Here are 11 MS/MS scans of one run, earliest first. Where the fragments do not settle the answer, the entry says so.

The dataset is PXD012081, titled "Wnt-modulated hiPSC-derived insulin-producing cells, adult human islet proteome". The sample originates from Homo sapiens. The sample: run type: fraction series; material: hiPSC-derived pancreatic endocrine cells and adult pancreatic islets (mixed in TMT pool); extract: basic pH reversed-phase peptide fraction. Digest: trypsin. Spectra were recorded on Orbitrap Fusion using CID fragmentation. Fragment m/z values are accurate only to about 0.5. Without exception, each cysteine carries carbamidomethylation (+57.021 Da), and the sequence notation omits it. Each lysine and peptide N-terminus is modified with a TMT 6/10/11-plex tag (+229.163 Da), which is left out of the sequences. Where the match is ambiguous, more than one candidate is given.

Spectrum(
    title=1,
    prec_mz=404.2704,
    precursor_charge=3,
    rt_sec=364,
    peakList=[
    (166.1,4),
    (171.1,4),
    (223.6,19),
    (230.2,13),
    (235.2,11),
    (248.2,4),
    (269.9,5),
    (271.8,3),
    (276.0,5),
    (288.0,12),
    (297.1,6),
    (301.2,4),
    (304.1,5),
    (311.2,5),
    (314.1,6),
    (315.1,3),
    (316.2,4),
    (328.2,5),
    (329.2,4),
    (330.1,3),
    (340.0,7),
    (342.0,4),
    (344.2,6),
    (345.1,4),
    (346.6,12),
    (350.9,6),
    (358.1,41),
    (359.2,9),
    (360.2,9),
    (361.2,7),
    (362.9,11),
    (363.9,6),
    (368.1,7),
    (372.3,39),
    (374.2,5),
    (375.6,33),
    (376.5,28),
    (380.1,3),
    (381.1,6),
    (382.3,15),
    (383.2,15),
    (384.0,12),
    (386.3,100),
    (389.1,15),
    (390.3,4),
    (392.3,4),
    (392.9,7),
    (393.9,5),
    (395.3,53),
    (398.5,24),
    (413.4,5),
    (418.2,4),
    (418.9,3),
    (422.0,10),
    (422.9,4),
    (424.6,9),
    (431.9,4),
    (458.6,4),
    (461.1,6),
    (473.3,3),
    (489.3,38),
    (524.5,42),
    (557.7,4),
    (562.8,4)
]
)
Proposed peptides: no reliable match

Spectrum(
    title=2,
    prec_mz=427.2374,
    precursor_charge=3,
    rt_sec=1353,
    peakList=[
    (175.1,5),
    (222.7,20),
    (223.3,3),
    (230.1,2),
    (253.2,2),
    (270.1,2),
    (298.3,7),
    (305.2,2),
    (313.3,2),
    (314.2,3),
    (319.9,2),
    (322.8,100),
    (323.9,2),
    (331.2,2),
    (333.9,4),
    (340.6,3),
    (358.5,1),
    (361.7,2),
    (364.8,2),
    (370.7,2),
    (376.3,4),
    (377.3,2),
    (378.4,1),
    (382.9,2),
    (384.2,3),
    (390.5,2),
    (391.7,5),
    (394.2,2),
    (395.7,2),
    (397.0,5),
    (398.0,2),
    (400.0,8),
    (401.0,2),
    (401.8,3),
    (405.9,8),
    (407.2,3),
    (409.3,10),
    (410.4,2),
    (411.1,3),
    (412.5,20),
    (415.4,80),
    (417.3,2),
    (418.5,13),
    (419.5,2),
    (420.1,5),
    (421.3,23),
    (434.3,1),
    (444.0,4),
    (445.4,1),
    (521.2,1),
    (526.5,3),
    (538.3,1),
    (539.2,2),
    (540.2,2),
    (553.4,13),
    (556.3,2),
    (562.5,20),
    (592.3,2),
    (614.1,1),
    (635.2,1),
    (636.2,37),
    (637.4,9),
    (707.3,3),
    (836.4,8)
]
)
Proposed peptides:
#1 GFSDAEIRR (prob. 90%)
Chemical formula: C52[13C]4H91N16[15N]O17
Mass error: +1.6 ppm
Order not shown by the fragments: G1-D4, I7-R8
What each peak is: 175.1 [y1]; 222.7 [y3 2+]; 322.8 [y5 2+]; 636.2 [b4]; 707.3 [b5]; 836.4 [b6]; 418.5 [b6 2+]; 553.4 [b8 2+]; 421.3 [precursor-H2O 3+]; 637.4 [b4 iso1]

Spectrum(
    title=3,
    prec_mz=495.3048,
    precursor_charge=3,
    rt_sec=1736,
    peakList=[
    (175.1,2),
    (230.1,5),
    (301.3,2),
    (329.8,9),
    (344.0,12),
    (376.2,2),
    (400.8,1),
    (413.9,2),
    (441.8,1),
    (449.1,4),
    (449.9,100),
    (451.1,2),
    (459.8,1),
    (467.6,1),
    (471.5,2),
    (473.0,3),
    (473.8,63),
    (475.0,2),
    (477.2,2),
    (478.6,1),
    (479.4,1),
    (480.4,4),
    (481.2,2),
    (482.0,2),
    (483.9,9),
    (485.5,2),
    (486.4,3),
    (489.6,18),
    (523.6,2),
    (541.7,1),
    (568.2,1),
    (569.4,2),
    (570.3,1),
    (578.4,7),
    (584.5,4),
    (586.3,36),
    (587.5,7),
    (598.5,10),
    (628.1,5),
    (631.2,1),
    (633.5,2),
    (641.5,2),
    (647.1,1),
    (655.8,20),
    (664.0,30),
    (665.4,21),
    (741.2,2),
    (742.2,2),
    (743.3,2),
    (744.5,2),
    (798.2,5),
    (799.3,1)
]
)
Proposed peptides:
#1 VKPDSPLNR (prob. 80%)
What each peak is: 175.1 [y1]; 586.3 [y5]; 798.2 [y7]; 578.4 [y8 2+]; 344.0 [b2 2+]; 449.9 [b4 2+]; 598.5 [b7 2+]; 655.8 [b8 2+]; 489.6 [precursor-H2O 3+]; 799.3 [y7 iso1]

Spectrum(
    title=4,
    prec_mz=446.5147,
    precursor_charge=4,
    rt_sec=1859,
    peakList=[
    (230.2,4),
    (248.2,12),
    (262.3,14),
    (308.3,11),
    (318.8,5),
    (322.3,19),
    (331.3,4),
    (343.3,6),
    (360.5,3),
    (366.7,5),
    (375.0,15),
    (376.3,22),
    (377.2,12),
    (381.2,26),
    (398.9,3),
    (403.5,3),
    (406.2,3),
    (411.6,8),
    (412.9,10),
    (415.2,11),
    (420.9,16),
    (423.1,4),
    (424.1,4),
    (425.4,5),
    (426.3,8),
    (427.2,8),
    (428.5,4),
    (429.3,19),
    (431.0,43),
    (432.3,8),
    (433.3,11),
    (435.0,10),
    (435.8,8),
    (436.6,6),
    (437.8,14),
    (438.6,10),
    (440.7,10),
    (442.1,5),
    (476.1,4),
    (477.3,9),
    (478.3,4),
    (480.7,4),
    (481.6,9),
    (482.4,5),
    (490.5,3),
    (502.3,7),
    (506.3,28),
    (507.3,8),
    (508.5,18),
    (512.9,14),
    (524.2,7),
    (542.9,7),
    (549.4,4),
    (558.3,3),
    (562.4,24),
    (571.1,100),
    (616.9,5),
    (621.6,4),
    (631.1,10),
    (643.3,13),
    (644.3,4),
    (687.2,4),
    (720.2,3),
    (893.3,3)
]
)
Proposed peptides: no peptide assigned

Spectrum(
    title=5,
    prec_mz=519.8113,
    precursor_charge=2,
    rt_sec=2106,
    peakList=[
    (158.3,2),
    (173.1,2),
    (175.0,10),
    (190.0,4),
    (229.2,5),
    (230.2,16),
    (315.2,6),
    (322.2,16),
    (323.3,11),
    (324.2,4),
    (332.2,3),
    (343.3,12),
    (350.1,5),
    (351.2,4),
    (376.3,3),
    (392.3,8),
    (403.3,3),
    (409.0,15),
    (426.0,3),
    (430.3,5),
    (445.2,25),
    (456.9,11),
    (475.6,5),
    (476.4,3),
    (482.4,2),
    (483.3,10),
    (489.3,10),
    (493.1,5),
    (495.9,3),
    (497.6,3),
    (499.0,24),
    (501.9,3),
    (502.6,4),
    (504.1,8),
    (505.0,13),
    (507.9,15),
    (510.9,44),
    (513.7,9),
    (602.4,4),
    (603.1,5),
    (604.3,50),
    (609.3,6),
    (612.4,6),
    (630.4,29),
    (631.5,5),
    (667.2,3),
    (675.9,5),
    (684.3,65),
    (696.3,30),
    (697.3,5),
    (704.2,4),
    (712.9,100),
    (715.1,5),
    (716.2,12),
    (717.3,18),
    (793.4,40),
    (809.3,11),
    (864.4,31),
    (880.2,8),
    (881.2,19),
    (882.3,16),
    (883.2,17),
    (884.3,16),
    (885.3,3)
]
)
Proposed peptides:
#1 ISSIYAR (prob. 55%)
What each peak is: 175.0 [y1]; 609.3 [y5]; 696.3 [y6]; 343.3 [b1]; 430.3 [b2]; 630.4 [b4]; 793.4 [b5]; 864.4 [b6]; 612.4 [b4-H2O]; 315.2 [a1]; 489.3 [a3]; 602.4 [a4]; 510.9 [precursor-H2O 2+]; 631.5 [b4 iso1]; 697.3 [y6 iso1]

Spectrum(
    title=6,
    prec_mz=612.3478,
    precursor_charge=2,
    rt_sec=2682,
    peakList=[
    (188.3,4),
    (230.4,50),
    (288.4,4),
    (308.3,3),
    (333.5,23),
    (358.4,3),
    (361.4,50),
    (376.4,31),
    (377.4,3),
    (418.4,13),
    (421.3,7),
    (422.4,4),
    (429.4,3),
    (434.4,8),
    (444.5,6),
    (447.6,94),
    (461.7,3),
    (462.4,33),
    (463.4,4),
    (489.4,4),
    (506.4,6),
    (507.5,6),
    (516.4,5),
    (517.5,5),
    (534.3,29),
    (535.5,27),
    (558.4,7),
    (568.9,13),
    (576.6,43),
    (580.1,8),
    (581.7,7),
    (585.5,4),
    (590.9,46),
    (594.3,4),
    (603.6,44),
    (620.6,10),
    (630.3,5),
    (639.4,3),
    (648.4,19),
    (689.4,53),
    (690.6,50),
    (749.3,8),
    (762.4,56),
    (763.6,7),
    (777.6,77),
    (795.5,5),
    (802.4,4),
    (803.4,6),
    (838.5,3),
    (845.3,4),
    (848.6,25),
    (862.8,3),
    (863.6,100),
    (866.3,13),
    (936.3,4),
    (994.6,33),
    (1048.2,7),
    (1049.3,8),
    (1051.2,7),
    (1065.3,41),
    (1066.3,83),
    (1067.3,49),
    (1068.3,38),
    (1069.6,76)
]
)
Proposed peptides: unknown

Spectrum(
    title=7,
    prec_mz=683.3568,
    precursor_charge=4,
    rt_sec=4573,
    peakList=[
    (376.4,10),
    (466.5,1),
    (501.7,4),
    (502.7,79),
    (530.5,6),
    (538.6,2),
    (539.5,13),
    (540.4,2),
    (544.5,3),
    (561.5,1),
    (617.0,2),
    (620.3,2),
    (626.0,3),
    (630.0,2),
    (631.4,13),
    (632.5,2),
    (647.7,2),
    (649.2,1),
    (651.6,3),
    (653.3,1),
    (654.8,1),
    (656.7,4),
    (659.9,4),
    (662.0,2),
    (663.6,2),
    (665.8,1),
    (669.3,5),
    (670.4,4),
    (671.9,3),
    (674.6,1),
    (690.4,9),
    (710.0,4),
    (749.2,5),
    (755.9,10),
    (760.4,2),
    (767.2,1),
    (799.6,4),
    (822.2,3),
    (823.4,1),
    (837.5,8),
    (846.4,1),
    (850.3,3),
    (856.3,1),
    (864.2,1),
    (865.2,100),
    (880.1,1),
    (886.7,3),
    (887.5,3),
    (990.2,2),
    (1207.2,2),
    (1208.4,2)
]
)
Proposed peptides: unidentified

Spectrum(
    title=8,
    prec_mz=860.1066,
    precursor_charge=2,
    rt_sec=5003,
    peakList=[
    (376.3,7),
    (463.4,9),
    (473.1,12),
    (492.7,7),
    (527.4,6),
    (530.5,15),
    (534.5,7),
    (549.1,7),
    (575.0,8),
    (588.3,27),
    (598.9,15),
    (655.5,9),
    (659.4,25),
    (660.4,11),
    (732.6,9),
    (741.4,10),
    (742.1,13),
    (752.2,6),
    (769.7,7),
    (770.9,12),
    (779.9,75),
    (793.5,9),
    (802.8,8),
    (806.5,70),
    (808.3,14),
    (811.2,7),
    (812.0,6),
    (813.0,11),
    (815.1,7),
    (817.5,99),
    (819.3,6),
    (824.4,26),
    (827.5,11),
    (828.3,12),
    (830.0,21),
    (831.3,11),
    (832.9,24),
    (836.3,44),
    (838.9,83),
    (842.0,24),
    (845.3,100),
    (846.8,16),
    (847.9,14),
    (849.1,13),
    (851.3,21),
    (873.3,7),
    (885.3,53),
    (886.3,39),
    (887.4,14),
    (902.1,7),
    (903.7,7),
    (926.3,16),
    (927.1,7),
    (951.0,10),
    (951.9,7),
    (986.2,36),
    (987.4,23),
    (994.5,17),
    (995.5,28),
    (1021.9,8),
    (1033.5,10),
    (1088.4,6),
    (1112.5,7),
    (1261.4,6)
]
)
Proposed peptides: no reliable match

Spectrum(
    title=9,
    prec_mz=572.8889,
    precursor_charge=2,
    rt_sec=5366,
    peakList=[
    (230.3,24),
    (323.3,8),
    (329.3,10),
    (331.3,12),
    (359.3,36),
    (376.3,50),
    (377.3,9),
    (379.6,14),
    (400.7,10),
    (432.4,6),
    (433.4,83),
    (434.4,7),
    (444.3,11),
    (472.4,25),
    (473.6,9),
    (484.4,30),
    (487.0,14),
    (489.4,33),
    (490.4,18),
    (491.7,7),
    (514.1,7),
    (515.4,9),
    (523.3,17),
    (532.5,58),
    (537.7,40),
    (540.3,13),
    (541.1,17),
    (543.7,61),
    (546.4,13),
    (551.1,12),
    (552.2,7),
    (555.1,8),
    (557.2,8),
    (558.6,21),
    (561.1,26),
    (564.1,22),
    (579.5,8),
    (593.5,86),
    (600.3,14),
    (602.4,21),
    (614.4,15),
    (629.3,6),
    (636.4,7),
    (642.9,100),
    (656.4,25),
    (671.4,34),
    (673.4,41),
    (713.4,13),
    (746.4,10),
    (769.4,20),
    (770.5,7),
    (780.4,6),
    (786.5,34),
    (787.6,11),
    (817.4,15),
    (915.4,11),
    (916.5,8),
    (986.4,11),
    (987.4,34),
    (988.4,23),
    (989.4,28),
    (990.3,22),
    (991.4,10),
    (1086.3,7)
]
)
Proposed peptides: not identified

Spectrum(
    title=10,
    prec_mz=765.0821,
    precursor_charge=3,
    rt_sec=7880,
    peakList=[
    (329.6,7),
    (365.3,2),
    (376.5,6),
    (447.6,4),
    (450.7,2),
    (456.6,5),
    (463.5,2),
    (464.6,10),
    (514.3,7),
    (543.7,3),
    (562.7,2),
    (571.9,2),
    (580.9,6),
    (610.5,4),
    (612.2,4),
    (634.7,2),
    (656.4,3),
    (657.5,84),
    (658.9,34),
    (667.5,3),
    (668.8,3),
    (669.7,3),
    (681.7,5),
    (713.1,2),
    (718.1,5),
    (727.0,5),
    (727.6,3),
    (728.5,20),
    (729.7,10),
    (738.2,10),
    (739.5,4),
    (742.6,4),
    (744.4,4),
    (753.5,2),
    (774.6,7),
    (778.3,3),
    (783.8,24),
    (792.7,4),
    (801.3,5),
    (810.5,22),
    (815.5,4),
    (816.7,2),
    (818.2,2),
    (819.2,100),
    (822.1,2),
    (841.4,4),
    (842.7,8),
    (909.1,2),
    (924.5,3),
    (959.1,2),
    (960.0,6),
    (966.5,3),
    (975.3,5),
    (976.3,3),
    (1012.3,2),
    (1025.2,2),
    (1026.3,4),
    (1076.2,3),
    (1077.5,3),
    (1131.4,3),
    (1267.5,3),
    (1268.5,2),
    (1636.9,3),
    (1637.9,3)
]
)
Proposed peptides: unassigned

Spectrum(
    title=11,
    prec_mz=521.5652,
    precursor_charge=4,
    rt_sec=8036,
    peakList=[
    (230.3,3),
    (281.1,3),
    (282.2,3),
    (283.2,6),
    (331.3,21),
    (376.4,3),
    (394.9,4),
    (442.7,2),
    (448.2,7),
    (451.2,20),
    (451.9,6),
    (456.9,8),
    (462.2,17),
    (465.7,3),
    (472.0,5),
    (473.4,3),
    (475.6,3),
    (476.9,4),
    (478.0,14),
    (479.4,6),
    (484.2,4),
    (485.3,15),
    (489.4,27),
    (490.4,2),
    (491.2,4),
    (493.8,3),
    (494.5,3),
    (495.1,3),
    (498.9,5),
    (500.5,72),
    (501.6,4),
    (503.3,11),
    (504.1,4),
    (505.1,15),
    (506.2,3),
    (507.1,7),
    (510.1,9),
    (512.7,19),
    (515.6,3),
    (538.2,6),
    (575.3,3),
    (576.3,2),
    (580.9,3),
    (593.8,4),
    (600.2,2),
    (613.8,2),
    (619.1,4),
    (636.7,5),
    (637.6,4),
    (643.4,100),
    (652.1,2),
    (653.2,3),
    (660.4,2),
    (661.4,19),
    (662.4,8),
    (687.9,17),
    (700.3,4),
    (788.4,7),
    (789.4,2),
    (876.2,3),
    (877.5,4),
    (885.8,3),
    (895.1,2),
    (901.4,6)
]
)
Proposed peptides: no peptide assigned